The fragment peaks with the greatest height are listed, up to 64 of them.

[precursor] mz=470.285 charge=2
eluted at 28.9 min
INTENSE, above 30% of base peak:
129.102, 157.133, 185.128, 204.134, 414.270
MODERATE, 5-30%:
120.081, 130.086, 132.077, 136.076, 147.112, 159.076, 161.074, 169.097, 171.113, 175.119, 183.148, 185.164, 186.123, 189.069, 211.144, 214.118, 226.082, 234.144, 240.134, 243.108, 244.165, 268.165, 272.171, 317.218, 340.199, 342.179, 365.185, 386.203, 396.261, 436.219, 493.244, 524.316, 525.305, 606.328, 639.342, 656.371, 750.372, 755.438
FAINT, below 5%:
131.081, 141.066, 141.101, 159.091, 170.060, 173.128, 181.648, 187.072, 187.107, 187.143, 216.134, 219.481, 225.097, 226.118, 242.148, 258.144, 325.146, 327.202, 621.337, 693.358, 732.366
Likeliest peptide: ALVNQPLGK
Assignment confidence: confident
Next best: none
Modified residues: none; Molecular formula: C42H74N12O12; Theoretical neutral mass: 938.5549 Da; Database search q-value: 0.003
Interpreted peaks: 129.102 (y1-H2O+), 130.086 (y1-NH3+), 147.112 (y1+), 157.133 (a2+), 171.113 (internal-LG), 183.148 (internal-PL-CO), 185.128 (b2+), 186.123 (y2-H2O+), 187.107 (y2-NH3+), 204.134 (y2+), 211.144 (internal-PL), 214.118 (internal-VN), 226.118 (internal-QP), 243.108 (internal-NQ), 268.165 (internal-PLG), 317.218 (y3+), 327.202 (internal-LVN), 342.179 (internal-VNQ), 396.261 (y4-H2O+), 414.270 (y4+), 525.305 (y5-NH3+), 606.328 (b6-NH3+), 639.342 (y6-NH3+), 656.371 (y6+), 755.438 (y7+)

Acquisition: The study covers Candida albicans and Proteus mirabilis HI4320. The digestion used trypsin. Instrument | Q Exactive HF.